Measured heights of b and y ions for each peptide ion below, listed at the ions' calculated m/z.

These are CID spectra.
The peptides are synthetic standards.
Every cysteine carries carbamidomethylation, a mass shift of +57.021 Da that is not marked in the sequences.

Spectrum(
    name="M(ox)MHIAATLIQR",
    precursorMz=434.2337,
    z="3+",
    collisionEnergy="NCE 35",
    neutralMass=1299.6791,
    ions=[(152.092, 0.6, "y2^2"), (175.119, 4.4, "y1"), (208.575, 11.7, "b3^2"), (208.634, 11.7, "y3^2"), (265.117, 13.6, "b4^2"), (265.176, 13.6, "y4^2"), (279.083, 1.6, "b2"), (300.635, 5.8, "b5^2"), (303.178, 35.2, "y2"), (315.700, 8.8, "y5^2"), (336.154, 5.8, "b6^2"), (351.219, 5.2, "y6^2"), (386.678, 21.3, "b7^2"), (386.737, 21.3, "y7^2"), (416.142, 100.0, "b3"), (416.262, 100.0, "y3"), (443.220, 13.4, "b8^2"), (443.279, 13.4, "y8^2"), (499.762, 18.4, "b9^2"), (511.809, 2.7, "y9^2"), (529.226, 21.7, "b4"), (529.346, 21.7, "y4"), (563.791, 6.4, "b10^2"), (577.329, 2.6, "y10^2"), (600.263, 4.7, "b5"), (630.393, 5.0, "y5"), (671.300, 10.2, "b6"), (701.430, 3.5, "y6"), (772.348, 20.4, "b7"), (772.468, 20.4, "y7"), (885.432, 11.3, "b8"), (885.552, 11.3, "y8"), (998.516, 0.2, "b9")]
)

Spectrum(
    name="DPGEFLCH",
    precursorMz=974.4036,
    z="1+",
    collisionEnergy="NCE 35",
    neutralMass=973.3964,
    ions=[(316.107, 1.6, "y2"), (399.151, 0.2, "b4"), (429.191, 1.4, "y3"), (546.219, 1.0, "b5"), (576.260, 3.8, "y4"), (659.304, 4.9, "b6"), (705.302, 1.8, "y5"), (762.324, 22.7, "y6"), (819.334, 16.5, "b7"), (859.377, 100.0, "y7")]
)

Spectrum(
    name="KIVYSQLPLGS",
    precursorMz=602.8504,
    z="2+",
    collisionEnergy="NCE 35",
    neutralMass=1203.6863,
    ions=[(242.186, 2.4, "b2"), (276.155, 1.3, "y3"), (296.179, 0.3, "b5^2"), (341.255, 17.5, "b3"), (360.208, 0.1, "b6^2"), (373.208, 80.1, "y4"), (465.276, 11.4, "b8^2"), (486.292, 35.5, "y5"), (504.318, 20.8, "b4"), (521.818, 14.0, "b9^2"), (550.329, 31.1, "b10^2"), (591.350, 10.2, "b5"), (614.351, 2.1, "y6"), (701.383, 18.0, "y7"), (719.409, 30.6, "b6"), (832.493, 100.0, "b7"), (864.446, 25.7, "y8"), (929.545, 1.7, "b8"), (963.515, 4.5, "y9"), (1042.630, 21.5, "b9"), (1099.651, 1.8, "b10")]
)

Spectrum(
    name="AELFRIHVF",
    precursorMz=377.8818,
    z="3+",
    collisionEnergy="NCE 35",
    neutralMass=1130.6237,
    ions=[(166.086, 3.6, "y1"), (201.087, 19.8, "b2"), (265.155, 3.0, "y2"), (309.174, 0.3, "b5^2"), (314.171, 1.0, "b3"), (336.203, 1.3, "y5^2"), (365.716, 0.1, "b6^2"), (402.214, 0.3, "y3"), (409.737, 9.5, "y6^2"), (434.245, 6.3, "b7^2"), (461.239, 0.2, "b4"), (466.279, 100.0, "y7^2"), (483.780, 6.8, "b8^2"), (515.298, 0.4, "y4"), (530.801, 31.1, "y8^2"), (617.341, 0.1, "b5"), (671.399, 0.2, "y5"), (818.467, 0.1, "y6"), (867.484, 0.1, "b7")]
)

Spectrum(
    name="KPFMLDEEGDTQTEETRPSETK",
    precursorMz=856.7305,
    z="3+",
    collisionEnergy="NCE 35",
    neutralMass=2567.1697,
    ions=[(248.160, 6.7, "y2"), (309.178, 0.1, "b5^2"), (359.198, 2.2, "y6^2"), (373.223, 1.3, "b3"), (377.203, 1.2, "y3"), (409.722, 5.7, "y7^2"), (431.212, 1.1, "b7^2"), (464.235, 0.5, "y4"), (474.243, 4.4, "y8^2"), (504.264, 4.0, "b4"), (524.244, 0.9, "b9^2"), (538.765, 1.8, "y9^2"), (561.288, 18.0, "y5"), (581.758, 0.9, "b10^2"), (589.288, 8.0, "y10^2"), (617.348, 11.8, "b5"), (632.282, 3.6, "b11^2"), (653.318, 2.6, "y11^2"), (696.311, 2.3, "b12^2"), (717.389, 6.2, "y6"), (732.375, 18.8, "b6"), (746.835, 3.2, "b13^2"), (761.355, 6.3, "y13^2"), (789.866, 35.8, "y14^2"), (811.356, 2.7, "b14^2"), (818.437, 13.6, "y7"), (861.417, 1.9, "b7"), (918.908, 44.8, "y16^2"), (947.479, 12.3, "y8"), (990.460, 11.2, "b8"), (1004.452, 22.4, "b17^2"), (1032.964, 38.9, "y18^2"), (1047.482, 2.2, "b9"), (1052.978, 0.4, "b18^2"), (1076.522, 11.2, "y9"), (1098.484, 83.9, "y19^2"), (1161.016, 100.0, "b20^2"), (1162.509, 48.8, "b10"), (1177.570, 20.1, "y10"), (1263.556, 4.7, "b11"), (1305.628, 2.2, "y11"), (1391.615, 4.5, "b12"), (1406.676, 5.3, "y12"), (1492.662, 1.9, "b13"), (1521.703, 0.7, "y13"), (1578.724, 1.8, "y14"), (1621.705, 0.7, "b14"), (1707.767, 0.6, "y15"), (1750.748, 3.1, "b15"), (1836.809, 1.1, "y16"), (1951.836, 0.5, "y17")]
)

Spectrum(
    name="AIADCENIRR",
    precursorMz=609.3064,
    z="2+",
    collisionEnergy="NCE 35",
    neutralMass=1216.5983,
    ions=[(175.119, 2.4, "y1"), (185.128, 1.4, "b2"), (256.166, 1.1, "b3"), (331.220, 0.8, "y2"), (344.198, 0.5, "y5^2"), (371.193, 0.8, "b4"), (424.214, 100.0, "y6^2"), (444.304, 1.1, "y3"), (481.727, 6.6, "y7^2"), (517.246, 6.5, "y8^2"), (522.251, 0.8, "b9^2"), (531.223, 0.7, "b5"), (558.347, 5.7, "y4"), (573.788, 1.9, "y9^2"), (660.266, 1.0, "b6"), (687.390, 0.9, "y5"), (774.309, 0.5, "b7"), (847.420, 1.1, "y6"), (887.393, 0.7, "b8"), (962.447, 0.7, "y7"), (1033.484, 0.8, "y8"), (1043.494, 10.0, "b9"), (1146.568, 0.1, "y9")]
)